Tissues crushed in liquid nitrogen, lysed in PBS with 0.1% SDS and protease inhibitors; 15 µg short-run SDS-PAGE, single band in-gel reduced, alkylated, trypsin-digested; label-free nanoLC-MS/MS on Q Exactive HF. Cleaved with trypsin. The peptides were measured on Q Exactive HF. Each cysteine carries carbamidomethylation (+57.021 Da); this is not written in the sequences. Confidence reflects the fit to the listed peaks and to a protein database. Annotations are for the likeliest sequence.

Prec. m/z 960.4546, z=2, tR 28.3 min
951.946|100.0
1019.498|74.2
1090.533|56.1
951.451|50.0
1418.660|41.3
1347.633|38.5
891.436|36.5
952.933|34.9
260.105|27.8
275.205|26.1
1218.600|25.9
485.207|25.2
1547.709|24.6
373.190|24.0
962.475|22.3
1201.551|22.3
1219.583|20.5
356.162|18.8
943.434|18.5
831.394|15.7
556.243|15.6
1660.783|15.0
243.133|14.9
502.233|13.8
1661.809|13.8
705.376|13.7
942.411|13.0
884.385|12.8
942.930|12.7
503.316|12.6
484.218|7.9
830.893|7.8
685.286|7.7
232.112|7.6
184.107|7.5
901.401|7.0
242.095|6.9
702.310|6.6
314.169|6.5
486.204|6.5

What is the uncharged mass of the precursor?
1918.895 Da, i.e. (m/z − 1.00728) × 2.

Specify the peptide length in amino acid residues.
18 residues long.

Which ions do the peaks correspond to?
[(275.21, "y2"), (503.32, "y4"), (705.38, "y6"), (891.44, "y8"), (962.48, "y9"), (1019.50, "y10"), (1090.53, "y11"), (1218.60, "y12"), (1347.63, "y13"), (1418.66, "y14"), (1547.71, "y15"), (1660.78, "y16"), (830.89, "y16 2+"), (260.11, "b2"), (373.19, "b3"), (502.23, "b4"), (702.31, "b6"), (901.40, "b8"), (1201.55, "y12-NH3"), (242.10, "b2-H2O"), (356.16, "b3-NH3"), (484.22, "b4-H2O"), (485.21, "b4-NH3"), (556.24, "b5-NH3"), (685.29, "b6-NH3"), (884.39, "b8-NH3"), (232.11, "a2"), (951.45, "precursor-H2O 2+"), (951.95, "precursor-NH3 2+"), (243.13, "LE internal"), (314.17, "LEA internal")]

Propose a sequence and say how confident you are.
1. QMLEAEQAGAGESDEVKK (very strong, 99%)